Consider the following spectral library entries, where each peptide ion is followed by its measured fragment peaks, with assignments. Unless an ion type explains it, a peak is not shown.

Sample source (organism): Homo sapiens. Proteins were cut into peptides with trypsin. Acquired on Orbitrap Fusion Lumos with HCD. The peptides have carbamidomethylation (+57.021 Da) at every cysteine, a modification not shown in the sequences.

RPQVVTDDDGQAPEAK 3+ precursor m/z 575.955
[
129.103=38% y1-H2O
130.086=18% y1-NH3
147.113=25% y1
218.151=29% y2
254.162=24% b2
298.140=20% internal-APE
444.249=100% y4
481.290=78% b4
515.290=45% y5
552.364=34% a5
580.363=83% b5
681.408=27% b6
700.366=27% y7
1026.490=28% b9
]
Conf.: secure

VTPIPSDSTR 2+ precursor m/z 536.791
[
173.129=13% a2
175.120=7% y1
183.151=34% internal-PI-CO
201.125=7% b2
211.145=16% internal-PI
280.167=7% b3-H2O
331.660=16% y6++
363.200=17% y3
478.229=9% y4
565.263=8% y5
644.304=6% y6-H2O
662.318=100% y6
872.456=31% y8
]
Conf.: secure